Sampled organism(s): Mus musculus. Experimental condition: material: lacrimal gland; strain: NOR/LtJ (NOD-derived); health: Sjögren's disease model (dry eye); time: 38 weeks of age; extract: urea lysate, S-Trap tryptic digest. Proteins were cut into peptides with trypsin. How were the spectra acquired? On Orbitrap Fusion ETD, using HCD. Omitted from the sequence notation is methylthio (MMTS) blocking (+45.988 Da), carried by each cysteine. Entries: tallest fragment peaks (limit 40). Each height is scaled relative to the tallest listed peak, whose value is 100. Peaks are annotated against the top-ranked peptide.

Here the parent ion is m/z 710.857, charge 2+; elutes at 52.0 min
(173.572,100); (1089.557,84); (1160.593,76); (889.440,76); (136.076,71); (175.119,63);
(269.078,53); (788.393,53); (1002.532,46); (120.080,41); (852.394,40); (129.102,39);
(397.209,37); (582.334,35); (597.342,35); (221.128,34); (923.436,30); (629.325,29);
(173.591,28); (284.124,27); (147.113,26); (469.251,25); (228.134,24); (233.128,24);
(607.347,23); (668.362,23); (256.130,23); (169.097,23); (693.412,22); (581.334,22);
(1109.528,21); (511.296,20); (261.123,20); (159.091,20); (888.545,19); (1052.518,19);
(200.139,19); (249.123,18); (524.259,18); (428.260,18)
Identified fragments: y1 (175.12), y6 (788.39), y7 (889.44), y8 (1002.53), y9 (1089.56), y10 (1160.59), y11++ (629.33), b2 (261.12), a2 (233.13), internal PAS (256.13), imm(Y) (136.08)
Sequence: YPASLTQELQDR
Estimated probability: 99%
Elemental formula: C61H97N17O22 | Calculated monoisotopic mass: 1419.6994 Da | Backbone bonds with an ion: 7 of 11 | Protein's organism: Mus musculus | Measured neutral mass: 1419.699 Da | Order not shown by the fragments: Q7-D11